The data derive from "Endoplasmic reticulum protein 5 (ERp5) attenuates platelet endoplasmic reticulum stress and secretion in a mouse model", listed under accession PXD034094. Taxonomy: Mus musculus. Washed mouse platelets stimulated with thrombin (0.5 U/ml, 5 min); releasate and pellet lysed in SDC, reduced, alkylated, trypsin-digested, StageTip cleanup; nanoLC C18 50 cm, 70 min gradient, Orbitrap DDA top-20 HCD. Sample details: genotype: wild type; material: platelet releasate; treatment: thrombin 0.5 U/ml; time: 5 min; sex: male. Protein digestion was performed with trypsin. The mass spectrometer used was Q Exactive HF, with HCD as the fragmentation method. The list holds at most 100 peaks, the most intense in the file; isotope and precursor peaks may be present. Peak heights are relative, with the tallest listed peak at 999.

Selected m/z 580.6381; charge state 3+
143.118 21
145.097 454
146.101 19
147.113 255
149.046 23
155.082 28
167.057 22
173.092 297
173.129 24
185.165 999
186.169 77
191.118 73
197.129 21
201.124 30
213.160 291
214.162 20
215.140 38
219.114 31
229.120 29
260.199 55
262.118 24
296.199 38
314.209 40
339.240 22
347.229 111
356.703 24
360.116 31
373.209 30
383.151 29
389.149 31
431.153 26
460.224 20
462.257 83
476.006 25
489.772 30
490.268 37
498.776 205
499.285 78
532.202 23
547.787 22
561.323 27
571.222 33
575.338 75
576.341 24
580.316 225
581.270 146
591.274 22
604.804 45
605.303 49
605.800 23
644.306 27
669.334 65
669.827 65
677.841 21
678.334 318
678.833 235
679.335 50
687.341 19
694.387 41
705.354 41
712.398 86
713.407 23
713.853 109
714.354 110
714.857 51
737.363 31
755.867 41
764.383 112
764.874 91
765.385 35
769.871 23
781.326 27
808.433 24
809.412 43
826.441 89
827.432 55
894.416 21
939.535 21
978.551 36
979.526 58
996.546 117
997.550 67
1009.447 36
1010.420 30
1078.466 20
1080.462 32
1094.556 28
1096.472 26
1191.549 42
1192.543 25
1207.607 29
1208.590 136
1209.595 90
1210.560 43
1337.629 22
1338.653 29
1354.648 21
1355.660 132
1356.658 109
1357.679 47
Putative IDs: no reliable match
Precursor neutral mass: 1738.892 Da